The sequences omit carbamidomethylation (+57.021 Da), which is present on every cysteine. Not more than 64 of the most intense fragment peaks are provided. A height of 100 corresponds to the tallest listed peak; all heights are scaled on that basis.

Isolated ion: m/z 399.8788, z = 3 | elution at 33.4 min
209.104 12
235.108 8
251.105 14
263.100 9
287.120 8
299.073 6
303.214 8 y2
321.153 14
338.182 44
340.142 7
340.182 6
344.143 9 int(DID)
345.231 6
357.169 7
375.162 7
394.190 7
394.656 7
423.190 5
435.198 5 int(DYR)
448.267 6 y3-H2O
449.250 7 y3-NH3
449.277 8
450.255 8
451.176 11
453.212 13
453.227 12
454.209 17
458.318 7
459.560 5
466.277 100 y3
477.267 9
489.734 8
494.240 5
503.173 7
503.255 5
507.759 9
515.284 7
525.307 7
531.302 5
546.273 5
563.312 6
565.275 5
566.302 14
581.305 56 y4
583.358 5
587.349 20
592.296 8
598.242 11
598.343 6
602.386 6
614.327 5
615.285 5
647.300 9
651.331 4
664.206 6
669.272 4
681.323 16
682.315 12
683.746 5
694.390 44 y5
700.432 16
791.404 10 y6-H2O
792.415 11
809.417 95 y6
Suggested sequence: ALGFDIDYRK
Conf.: confident
PTMs: none; Formula: C55H84N14O16; Theoretical neutral mass: 1196.6190 Da; Intensity explained: 41%; Precursor neutral mass: 1196.615 Da; Order not fixed by the main ion series: A1-F4, R9-K10

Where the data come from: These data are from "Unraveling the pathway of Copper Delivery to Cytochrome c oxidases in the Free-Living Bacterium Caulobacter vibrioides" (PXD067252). Source organism: Caulobacter vibrioides NA1000. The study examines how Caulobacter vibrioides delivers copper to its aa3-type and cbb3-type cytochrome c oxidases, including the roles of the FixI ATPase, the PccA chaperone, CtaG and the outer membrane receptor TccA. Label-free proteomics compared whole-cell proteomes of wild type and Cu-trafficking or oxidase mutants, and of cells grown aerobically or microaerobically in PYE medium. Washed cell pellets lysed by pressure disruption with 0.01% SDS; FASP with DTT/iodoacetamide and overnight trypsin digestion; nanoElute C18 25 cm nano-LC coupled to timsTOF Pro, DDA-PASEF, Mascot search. The sample: strain: NA1000; material: whole cells. Cleaved with trypsin. Instrument: timsTOF Pro.